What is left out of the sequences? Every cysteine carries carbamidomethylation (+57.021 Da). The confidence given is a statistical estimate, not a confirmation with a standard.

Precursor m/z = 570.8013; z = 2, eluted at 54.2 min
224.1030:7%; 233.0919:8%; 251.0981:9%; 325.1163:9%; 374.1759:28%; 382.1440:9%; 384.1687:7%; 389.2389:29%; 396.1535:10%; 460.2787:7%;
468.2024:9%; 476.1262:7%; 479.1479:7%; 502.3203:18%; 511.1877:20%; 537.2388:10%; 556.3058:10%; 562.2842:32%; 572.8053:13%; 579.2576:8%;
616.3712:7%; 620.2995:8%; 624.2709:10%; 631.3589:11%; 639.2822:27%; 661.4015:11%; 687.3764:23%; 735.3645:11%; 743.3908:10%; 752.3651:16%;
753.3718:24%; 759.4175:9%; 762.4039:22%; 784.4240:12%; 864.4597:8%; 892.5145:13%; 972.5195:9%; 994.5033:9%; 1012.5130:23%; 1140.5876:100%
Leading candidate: KSYMEILEK (99%)
Mods: none | Backbone bonds with an ion: 6 of 8 | Taxon: Schizosaccharomyces pombe | Order not fixed by the main ion series: S2-Y3, L7-E8
Identified fragments:
374.18 internal MEI
382.14 internal SYM
389.24 y3+
502.32 y4+
511.19 internal SYME
537.24 internal YMEI
562.28 parent-NH3++
631.36 y5+
639.28 b5+
752.37 b6+
762.40 y6+
994.50 b8+
1012.51 y8+

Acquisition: This one is from Schizosaccharomyces pombe 927. Conditions of this sample: material: mitochondria; extract: anti-cMyc immunoprecipitate. Proteolysis: trypsin. Mass spectrometer: timsTOF Pro.